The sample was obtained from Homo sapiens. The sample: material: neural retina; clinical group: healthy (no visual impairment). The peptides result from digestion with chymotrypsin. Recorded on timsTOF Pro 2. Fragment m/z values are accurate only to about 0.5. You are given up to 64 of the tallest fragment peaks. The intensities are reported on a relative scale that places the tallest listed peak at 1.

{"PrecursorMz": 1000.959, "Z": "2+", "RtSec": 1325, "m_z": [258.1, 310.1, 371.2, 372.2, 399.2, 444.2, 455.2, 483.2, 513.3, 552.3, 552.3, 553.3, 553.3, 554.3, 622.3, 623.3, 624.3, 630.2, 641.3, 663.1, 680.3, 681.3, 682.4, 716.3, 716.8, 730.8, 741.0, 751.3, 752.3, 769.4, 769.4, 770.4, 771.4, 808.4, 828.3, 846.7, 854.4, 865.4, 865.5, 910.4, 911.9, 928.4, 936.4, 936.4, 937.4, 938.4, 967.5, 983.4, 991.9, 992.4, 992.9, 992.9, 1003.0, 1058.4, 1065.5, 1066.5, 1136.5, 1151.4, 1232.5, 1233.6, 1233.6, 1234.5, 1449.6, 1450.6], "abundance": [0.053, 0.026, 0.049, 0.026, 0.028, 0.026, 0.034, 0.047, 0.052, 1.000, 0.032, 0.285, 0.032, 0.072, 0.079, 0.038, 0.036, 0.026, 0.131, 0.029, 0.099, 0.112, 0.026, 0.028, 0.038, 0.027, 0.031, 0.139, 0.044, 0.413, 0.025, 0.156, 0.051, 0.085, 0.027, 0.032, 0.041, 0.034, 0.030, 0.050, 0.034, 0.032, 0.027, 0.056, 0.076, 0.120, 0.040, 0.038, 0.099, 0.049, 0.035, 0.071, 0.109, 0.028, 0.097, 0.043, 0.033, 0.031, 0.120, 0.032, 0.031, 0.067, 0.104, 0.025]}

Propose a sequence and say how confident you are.
QEPQGTQPAQQQQPC[Carbamidomethyl]LY
Chance of being right: 99%

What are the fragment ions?
b(2) = 258.1; b(4) = 483.2; y(4) = 552.3; b(6) = 641.3; y(5) = 680.3; b(7)-H2O = 751.3; b(7) = 769.4; y(6) = 808.4; y(7) = 936.4; b(9) = 937.4; p-H2O(2+) = 991.9; b(10) = 1065.5; b(10) isotope = 1066.5; y(10) = 1232.5; y(10) isotope = 1233.6; b(13) = 1449.6; b(13) isotope = 1450.6

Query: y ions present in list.
y4, y5, y6, y7 and y10.

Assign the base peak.
mz=552.3; ion=y(4); description=the last 4 residues (PCLY), charge 1+